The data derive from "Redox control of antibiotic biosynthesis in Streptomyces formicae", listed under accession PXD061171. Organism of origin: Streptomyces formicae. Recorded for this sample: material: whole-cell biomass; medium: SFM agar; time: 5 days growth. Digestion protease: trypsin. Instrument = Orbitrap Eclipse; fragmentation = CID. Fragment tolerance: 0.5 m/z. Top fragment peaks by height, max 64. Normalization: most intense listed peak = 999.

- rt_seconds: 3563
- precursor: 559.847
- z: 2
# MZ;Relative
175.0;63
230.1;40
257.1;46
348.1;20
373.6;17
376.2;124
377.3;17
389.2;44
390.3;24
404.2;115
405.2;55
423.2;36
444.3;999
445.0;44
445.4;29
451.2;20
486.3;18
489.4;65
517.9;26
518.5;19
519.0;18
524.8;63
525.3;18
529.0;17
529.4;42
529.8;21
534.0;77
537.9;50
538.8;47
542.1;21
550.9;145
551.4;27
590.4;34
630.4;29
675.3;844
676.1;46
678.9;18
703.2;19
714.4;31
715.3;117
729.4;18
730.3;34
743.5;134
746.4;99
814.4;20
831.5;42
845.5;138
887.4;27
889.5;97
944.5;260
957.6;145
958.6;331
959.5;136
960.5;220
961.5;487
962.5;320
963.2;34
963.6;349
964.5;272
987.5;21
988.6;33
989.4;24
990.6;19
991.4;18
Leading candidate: [+304.2071]-ALADAVVR
Match probability: 99%
Modified residues: a TMTpro tag on the N-terminus
Explained intensity: 44%
Backbone bonds with an ion: 6 of 7
Observed mass: 1117.679 Da
Identified fragments: 175.0 y1; 257.1 y2-17; 376.2 b1; 377.3 b1 iso1; 444.3 y4; 489.4 b2; 550.9 parent-18^2; 630.4 y6; 675.3 b4; 676.1 b4 iso1; 743.5 y7; 746.4 b5; 845.5 b6; 944.5 b7